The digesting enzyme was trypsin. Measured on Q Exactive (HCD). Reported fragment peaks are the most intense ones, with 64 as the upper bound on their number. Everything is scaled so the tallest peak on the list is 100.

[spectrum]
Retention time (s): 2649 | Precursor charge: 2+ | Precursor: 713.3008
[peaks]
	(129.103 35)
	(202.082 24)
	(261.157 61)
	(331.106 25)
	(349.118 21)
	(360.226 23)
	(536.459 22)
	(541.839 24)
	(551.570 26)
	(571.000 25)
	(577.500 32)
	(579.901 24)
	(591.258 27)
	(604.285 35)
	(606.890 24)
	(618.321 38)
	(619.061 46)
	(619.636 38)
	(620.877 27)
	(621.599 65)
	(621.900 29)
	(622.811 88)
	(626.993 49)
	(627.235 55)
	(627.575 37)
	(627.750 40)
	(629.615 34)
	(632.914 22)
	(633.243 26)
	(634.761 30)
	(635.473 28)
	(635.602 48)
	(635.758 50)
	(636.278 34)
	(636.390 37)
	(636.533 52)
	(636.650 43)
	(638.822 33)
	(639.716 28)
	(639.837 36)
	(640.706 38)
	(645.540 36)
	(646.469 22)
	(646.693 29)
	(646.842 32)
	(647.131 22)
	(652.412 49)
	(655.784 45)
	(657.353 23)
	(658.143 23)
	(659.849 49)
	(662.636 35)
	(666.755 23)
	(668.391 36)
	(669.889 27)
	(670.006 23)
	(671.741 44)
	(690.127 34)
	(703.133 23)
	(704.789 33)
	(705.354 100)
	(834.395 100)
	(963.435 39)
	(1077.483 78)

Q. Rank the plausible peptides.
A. NSM[Oxidation]NEESSGNVNK
ID confidence: firm

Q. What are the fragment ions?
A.
y8	834.395
y7	705.354
y10	1077.483
y2	261.157
y9	963.435
y6	618.321
y1-H2O	129.103
p-NH3^2	704.789
b3-H2O	331.106
b2	202.082
y3	360.226
b3	349.118

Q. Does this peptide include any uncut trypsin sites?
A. None.

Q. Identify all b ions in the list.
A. b2 and b3.

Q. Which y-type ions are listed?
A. y2, y3, y6, y7, y8, y9 and y10.